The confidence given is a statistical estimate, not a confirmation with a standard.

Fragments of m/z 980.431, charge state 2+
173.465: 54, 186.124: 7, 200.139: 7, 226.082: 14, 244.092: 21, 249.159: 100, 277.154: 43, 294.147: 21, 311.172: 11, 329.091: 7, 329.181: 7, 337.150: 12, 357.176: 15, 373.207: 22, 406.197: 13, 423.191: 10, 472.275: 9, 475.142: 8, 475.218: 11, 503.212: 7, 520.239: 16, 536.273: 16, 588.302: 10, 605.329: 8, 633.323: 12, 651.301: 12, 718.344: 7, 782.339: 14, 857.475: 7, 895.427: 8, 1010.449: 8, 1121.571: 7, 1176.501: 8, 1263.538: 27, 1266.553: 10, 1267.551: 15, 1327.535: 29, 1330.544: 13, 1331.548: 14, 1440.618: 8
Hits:
#1 YIENISDDDIMDLEM[Oxidation]K [0.99]
PTMs: oxidation on M15
Explained intensity: 66%
Backbone bonds with an ion: 11 of 15
Annotated peaks:
226.082: internal-EN-18
244.092: internal-EN
249.159: a2
277.154: b2
294.147: y2
357.176: internal-IEN
406.197: b3
423.191: y3
472.275: y4-64
503.212: b4-17
520.239: b4
536.273: y4
605.329: a5
633.323: b5
651.301: y5
718.344: y6-64
782.339: y6
895.427: y7
1010.449: y8
1176.501: y10-64
1263.538: y11-64
1327.535: y11
1440.618: y12

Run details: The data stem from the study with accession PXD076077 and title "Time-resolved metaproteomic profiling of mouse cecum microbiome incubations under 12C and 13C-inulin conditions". Peptides were produced with trypsin as the protease. Acquisition: HCD on Orbitrap Fusion.